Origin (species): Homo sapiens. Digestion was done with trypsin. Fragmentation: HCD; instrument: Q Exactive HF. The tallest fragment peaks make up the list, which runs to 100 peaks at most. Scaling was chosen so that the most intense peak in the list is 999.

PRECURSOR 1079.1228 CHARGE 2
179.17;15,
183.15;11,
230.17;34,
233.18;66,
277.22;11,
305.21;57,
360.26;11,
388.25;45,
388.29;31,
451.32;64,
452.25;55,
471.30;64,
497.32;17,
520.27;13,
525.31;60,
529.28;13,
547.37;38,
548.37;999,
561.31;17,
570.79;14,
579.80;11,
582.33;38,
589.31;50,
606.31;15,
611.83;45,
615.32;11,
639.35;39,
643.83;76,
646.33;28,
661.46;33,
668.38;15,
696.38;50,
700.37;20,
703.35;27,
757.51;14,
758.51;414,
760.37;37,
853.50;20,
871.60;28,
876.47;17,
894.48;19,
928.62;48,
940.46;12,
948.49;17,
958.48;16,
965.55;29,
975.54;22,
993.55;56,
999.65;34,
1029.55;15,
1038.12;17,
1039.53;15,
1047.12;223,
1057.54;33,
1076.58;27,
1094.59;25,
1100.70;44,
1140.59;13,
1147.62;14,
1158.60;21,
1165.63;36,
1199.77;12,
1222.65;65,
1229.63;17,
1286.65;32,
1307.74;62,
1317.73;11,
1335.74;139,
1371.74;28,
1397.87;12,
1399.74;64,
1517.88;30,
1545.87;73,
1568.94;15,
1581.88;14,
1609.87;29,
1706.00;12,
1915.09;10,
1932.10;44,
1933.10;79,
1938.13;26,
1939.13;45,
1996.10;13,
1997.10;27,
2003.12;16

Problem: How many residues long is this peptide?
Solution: A total of 16 residues.

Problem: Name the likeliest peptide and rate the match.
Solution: [+304.2071]-M[+15.9949]HGGGPTVTAGLPLPK[+304.2071] [high]

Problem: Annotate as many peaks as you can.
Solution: 451.32 [y1+], 548.37 [y2+], 661.46 [y3+], 758.51 [y4+], 871.60 [y5+], 928.62 [y6+], 999.65 [y7+], 1100.70 [y8+], 1199.77 [y9+], 1397.87 [y11+], 1568.94 [y14+], 1706.00 [y15+], 853.50 [y15++], 452.25 [b1+], 589.31 [b2+], 646.33 [b3+], 703.35 [b4+], 760.37 [b5+], 958.48 [b7+], 1057.54 [b8+], 529.28 [b8++], 1158.60 [b9+], 579.80 [b9++], 1229.63 [b10+], 615.32 [b10++], 1286.65 [b11+], 643.83 [b11++], 1399.74 [b12+], 700.37 [b12++], 1609.87 [b14+], 525.31 [b2-CH4SO+], 582.33 [b3-CH4SO+], 639.35 [b4-CH4SO+], 696.38 [b5-CH4SO+], 894.48 [b7-CH4SO+], 940.46 [b7-H2O+], 993.55 [b8-CH4SO+], 1039.53 [b8-H2O+], 520.27 [b8-H2O++], 1094.59 [b9-CH4SO+], 1140.59 [b9-H2O+], 570.79 [b9-H2O++], 1165.63 [b10-CH4SO+], 606.31 [b10-H2O++], 1222.65 [b11-CH4SO+], 1335.74 [b12-CH4SO+], 1545.87 [b14-CH4SO+], 561.31 [a2+], 1029.55 [a8+], 1371.74 [a12+], 1581.88 [a14+], 1047.12 [precursor-CH4SO++], 305.21 [tag ion]

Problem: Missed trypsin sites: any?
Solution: No missed sites.

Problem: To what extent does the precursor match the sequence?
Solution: The mass error is +1.7 ppm, as the calculated m/z is 1079.1209.

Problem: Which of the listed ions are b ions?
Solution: b1, b2, b3, b4, b5, b7, b8, b9, b10, b11, b12 and b14.

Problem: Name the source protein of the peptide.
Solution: C-1-tetrahydrofolate synthase, cytoplasmic (MTHFD1, P11586), residues 706 to 721.